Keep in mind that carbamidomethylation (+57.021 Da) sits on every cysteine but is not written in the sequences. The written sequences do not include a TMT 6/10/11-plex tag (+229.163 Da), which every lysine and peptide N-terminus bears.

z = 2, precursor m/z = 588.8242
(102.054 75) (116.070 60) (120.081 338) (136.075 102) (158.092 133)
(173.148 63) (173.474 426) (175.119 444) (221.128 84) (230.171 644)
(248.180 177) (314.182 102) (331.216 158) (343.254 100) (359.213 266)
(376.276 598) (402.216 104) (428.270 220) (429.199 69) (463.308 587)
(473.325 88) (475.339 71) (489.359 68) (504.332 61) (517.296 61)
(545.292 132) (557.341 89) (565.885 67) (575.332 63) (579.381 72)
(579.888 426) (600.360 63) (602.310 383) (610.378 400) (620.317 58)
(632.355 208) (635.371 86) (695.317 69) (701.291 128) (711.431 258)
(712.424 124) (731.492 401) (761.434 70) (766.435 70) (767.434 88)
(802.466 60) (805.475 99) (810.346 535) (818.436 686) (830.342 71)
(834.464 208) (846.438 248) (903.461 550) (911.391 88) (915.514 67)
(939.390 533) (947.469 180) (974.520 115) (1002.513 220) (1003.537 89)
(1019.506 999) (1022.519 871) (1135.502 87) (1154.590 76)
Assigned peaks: 175.119 = y1 +R; 575.332 = y5; 632.355 = y6 +G; 818.436 = y7 +W; 359.213 = b1 +E; 545.292 = b2 +W; 602.310 = b3 +G; 846.438 = b5 +PF; 903.461 = b6 +G; 1002.513 = b7 +V; 158.092 = y1-17; 314.182 = y3-17; 331.216 = a1; 517.296 = a2; 102.054 = imm(E); 120.081 = imm(F); 230.171 = cleaved tag
Rank 1: EWGPFGVR
ID confidence: 0.99
Modifications: only the fixed ones | Chemical formula: C53[13C]4H82N13[15N]O13 | Bond coverage: 6 of 7 | Protein: Uncharacterized protein (CHLRE_03g213313v5, A8JBX4) | Position in protein: 226-233 | Organism: Chlamydomonas reinhardtii

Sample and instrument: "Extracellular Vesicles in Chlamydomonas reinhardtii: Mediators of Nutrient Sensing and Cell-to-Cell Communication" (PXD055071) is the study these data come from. The sample comes from Chlamydomonas reinhardtii. The sample: material: extracellular vesicles from culture medium. Enzyme: trypsin. For these measurements the instrument was Orbitrap Fusion and fragmentation was done by HCD.